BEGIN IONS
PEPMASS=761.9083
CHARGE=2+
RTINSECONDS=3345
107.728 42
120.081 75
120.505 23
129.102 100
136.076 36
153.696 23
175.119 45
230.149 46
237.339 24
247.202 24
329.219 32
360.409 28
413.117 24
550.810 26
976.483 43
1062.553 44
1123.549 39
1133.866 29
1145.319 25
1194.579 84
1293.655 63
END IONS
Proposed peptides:
1. TKVAFYYSQFLR, fairly high
Modified residues: none
Elemental formula: C74H107N17O18
Theoretical neutral mass: 1521.7980 Da
Share of listed intensity explained: 53%
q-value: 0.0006
Species: Aspergillus brasiliensis
Precursor neutral mass: 1521.802 Da
Residues whose order the peaks leave open: T1-K2, Y6-L11
What each peak is: 120.081 [immonium F]; 136.076 [immonium Y]; 175.119 [y1]; 230.149 [b2]; 329.219 [b3]; 976.483 [y7]; 1123.549 [y8]; 1194.579 [y9]; 1293.655 [y10]

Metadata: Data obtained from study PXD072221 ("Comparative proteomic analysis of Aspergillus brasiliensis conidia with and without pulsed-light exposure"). Sample species: Aspergillus brasiliensis CBS 101740. Conditions of this sample: strain: CBS 101740; material: conidia; treatment: pulsed light; dose: 1.24 J/cm2. Peptides were generated by digestion with trypsin. Source instrument: Q Exactive HF.